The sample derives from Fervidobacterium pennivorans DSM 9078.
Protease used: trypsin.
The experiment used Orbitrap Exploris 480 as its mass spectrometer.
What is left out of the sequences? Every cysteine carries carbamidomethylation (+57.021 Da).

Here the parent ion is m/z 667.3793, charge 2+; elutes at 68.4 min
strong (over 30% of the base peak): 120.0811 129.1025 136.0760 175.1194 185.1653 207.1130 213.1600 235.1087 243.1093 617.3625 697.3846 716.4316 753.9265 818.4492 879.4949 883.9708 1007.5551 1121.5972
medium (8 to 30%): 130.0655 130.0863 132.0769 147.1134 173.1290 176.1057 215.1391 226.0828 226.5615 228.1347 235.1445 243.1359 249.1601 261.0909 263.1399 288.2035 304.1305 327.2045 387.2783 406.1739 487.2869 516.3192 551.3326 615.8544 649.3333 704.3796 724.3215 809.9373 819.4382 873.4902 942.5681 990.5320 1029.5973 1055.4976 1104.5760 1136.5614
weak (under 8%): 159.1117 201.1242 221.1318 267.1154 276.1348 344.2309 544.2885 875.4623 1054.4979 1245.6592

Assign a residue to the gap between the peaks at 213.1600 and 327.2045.
With a residue mass of 114.0429, asparagine (N) matches the gap of 114.0445.

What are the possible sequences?
VINQYVTEVLR
Confidence: 99%
Other candidates: -

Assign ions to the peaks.
| m/z | ion |
|---|---|
| 136.0760 | imm Y |
| 173.1290 | internal VT-CO |
| 175.1194 | y1 |
| 185.1653 | a2 |
| 201.1242 | internal VT |
| 213.1600 | b2 |
| 228.1347 | internal IN |
| 235.1445 | internal YV-CO |
| 243.1093 | internal NQ |
| 263.1399 | internal YV |
| 288.2035 | y2 |
| 327.2045 | b3 |
| 406.1739 | internal NQY |
| 516.3192 | y4 |
| 617.3625 | y5 |
| 716.4316 | y6 |
| 818.4492 | b7 |
| 879.4949 | y7 |
| 990.5320 | y8-NH3 |
| 1007.5551 | y8 |
| 1104.5760 | y9-NH3 |
| 1121.5972 | y9 |

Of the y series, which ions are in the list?
y1, y2, y4, y5, y6, y7, y8 and y9.

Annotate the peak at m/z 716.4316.
m/z 716.4316: y6, the last 6 residues (VTEVLR), charge 1+.

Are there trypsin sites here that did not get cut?
No missed cleavages.